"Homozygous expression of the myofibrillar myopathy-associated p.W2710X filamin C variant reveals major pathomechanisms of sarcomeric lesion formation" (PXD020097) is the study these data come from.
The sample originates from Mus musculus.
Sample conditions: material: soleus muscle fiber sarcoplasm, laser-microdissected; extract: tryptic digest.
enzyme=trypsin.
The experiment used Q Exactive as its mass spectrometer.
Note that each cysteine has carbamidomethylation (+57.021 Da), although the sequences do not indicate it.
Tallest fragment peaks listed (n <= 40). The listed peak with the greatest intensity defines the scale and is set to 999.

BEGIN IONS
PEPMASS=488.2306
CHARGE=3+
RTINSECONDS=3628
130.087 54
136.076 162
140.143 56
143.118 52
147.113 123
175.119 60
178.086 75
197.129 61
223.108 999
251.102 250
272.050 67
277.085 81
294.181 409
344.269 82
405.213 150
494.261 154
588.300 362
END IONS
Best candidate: SYLSEEM[Oxidation]IAEFK
Match probability: 90%
Elemental formula: C65H99N13O23S; Matched intensity: 75%; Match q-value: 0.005; Protein: Troponin C, skeletal muscle (Tnnc2, P20801); Protein positions: 10-21; Observed mass: 1461.670 Da; Residues whose order the peaks leave open: S1-Y2, L3-I8, A9-E10
Ion assignments:
130.087	y1-NH3
136.076	imm Y
147.113	y1
223.108	a2
251.102	b2
277.085	int EM[Oxidation]
294.181	y2
405.213	y3-H2O
494.261	y4